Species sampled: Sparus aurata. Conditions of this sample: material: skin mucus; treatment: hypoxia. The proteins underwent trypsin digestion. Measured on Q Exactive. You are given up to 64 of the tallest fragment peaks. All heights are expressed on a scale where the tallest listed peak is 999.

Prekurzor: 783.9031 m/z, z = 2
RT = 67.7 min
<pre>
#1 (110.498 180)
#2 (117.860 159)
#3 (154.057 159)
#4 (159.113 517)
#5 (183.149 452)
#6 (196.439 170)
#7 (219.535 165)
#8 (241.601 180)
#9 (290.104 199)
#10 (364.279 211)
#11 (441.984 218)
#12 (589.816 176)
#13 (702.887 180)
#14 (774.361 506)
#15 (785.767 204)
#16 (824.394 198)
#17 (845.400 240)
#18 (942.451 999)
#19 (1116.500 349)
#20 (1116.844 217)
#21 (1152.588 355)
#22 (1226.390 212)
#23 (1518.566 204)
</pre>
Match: SVIDPIPAPEGDAASK, fairly high, 90%
Formula: C68H111N17O25
Theoretical neutral mass: 1565.7937 Da
Precursor mass error: -1.3 ppm
Intensity explained: 41%
Bonds covered: 4 of 15
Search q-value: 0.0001
From protein: non-specific serine/threonine protein kinase (PAK2, A0A671VCP9)
Species: Sparus aurata
Measured neutral mass: 1565.792 Da
Order not fixed by the main ion series: S1-D4, P5-I6, P9-K16
Ions assigned: 942.451 -> y10; 159.113 -> a2; 774.361 -> y8; 1152.588 -> y12; 845.400 -> y9